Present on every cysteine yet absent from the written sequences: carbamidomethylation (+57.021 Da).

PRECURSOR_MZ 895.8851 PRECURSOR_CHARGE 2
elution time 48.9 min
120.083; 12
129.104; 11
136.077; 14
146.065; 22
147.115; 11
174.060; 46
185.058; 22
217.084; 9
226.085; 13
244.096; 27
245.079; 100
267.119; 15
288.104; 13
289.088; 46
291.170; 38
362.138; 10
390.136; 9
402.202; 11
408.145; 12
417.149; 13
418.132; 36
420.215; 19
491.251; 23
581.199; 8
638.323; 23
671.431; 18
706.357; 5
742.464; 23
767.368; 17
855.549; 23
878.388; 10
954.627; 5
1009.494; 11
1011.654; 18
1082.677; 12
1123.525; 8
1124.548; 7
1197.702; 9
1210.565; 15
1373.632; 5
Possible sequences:
  [Carbamyl]-MNEYSNIEEFAEGSK [99%]
Monoisotopic mass: 1789.7465 Da
Mass error: +5.1 ppm
Matched intensity: 31%
Cleavages seen: 10 of 14
Protein: Heterogeneous nuclear ribonucleoprotein D-like (HNRNPDL, O14979)
Residues: 123-137
Measured neutral mass: 1789.756 Da
Fragment matches: [(120.083, "imm. F"), (129.104, "y1-18"), (136.077, "imm. Y"), (147.115, "y1"), (291.170, "y3"), (402.202, "y4-18"), (420.215, "y4"), (491.251, "y5"), (581.199, "b4"), (638.323, "y6"), (767.368, "y7"), (878.388, "y8-18"), (1009.494, "y9"), (1123.525, "y10"), (1210.565, "y11"), (1373.632, "y12")]

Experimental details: Organism(s): Homo sapiens. The data were collected using HCD fragmentation.